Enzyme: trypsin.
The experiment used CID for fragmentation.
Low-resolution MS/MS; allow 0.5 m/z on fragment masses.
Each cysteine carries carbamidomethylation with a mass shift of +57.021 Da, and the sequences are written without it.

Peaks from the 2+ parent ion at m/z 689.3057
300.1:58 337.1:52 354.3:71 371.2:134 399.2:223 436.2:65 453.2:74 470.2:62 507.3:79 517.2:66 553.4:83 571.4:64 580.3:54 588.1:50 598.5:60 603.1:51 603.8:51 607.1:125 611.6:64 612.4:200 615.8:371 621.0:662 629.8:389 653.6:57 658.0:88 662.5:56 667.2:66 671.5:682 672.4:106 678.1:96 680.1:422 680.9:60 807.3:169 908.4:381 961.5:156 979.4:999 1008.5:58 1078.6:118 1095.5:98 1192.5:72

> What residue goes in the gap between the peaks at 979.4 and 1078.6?
Spacing 99.2 -> valine (V), residue mass 99.1.

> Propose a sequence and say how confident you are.
#1 ANNVATDANHSYT | near certain, 99%

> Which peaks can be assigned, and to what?
b3	300.1
a4	371.2
b4	399.2
b5-NH3	453.2
b5	470.2
y4	507.3
b6-H2O	553.4
b6	571.4
b12++	629.8
precursor-H2O++	680.1
y7	807.3
y8	908.4
y9-H2O	961.5
y9	979.4
b10	1008.5
y10	1078.6
b11	1095.5
y11	1192.5

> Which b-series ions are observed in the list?
b3, b4, b5, b6, b10, b11 and b12.

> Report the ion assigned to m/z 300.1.
m/z 300.1: b3, the first 3 residues (ANN), charge 1+.